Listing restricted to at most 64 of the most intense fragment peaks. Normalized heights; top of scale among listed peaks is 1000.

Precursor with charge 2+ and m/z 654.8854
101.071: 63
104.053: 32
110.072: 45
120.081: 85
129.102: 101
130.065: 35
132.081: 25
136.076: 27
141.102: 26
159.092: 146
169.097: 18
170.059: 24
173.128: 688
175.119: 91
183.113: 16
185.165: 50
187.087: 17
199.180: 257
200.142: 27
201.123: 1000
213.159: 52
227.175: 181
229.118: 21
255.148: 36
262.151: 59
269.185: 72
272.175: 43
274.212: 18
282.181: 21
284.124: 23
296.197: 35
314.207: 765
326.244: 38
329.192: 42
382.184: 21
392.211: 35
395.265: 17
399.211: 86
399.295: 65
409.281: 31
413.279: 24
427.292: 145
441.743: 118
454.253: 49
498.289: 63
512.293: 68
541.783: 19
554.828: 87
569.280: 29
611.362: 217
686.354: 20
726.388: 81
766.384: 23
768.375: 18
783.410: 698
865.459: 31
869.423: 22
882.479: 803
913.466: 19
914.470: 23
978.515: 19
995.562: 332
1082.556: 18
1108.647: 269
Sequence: TVLIVGDVLHSR [99%]
Modifications: none; Theoretical neutral mass: 1307.7561 Da; Intensity explained: 85%; Cleavages seen: 10 of 11; Protein: Aspartate carbamoyltransferase catalytic subunit (pyrB, Q1D6L9); Observed mass: 1307.756 Da; Stretches of unproven order: T1-V2
Assignments:
* 110.07 = imm(H)
* 173.13 = a2
* 175.12 = y1
* 183.11 = b2-H2O
* 185.17 = VL-CO internal
* 199.18 = LI-CO internal
* 201.12 = b2
* 213.16 = VL internal
* 227.18 = LI internal
* 262.15 = y2
* 296.20 = b3-H2O
* 314.21 = b3
* 326.24 = VLI internal
* 382.18 = y3-NH3
* 392.21 = y7 2+
* 399.21 = y3
* 399.30 = a4
* 409.28 = b4-H2O
* 427.29 = b4
* 441.74 = y8 2+
* 498.29 = y9 2+
* 512.29 = y4
* 554.83 = y10 2+
* 611.36 = y5
* 726.39 = y6
* 766.38 = y7-NH3
* 783.41 = y7
* 865.46 = y8-NH3
* 882.48 = y8
* 995.56 = y9
* 1108.65 = y10

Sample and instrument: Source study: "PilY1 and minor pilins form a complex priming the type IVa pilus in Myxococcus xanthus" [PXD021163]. organism=Myxococcus xanthus DK 1622. Experimental condition: strain: DK1622 derivative. Cleavage enzyme: trypsin. Spectrometer: Q Exactive.